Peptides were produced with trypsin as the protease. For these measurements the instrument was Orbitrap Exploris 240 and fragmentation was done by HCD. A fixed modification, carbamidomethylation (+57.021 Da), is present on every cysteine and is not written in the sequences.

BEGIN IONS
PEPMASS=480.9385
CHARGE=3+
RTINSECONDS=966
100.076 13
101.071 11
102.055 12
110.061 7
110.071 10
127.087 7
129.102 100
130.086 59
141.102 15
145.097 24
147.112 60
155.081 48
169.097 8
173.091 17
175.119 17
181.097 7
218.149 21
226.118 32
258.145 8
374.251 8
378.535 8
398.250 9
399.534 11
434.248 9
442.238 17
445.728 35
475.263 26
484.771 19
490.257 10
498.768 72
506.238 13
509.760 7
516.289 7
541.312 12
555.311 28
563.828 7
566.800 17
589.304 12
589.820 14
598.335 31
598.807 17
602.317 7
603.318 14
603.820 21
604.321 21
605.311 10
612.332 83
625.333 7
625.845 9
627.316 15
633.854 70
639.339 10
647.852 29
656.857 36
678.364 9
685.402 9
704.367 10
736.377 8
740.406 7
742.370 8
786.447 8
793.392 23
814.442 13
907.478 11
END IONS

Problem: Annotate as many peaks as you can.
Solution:
mz,ion
101.07,imm Q
102.06,imm E
127.09,b2-NH3^2
129.10,y1-H2O
130.09,y1-NH3
147.11,y1
218.15,y2
398.25,b3
434.25,b7^2
475.26,precursor-NH3^3
490.26,b8-NH3^2
498.77,b8^2
555.31,b9^2
603.82,b10-NH3^2
604.32,b10-NH3^2 13C
612.33,b10^2
633.85,y11-H2O^2
639.34,b11-NH3^2
647.85,b11^2

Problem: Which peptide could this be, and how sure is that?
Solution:
* RLQAQRNELNAK, almost certain

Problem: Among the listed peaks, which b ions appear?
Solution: b3, b7, b8, b9, b10 and b11.

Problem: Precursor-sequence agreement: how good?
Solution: Compared with the calculated m/z (480.9392), the error amounts to -1.4 ppm.

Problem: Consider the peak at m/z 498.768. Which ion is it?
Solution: The signal at m/z 498.768 is annotated b8^2: the first 8 residues (RLQAQRNE), charge 2+.

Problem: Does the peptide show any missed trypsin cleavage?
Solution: Uncut after R1 and R6; total 2.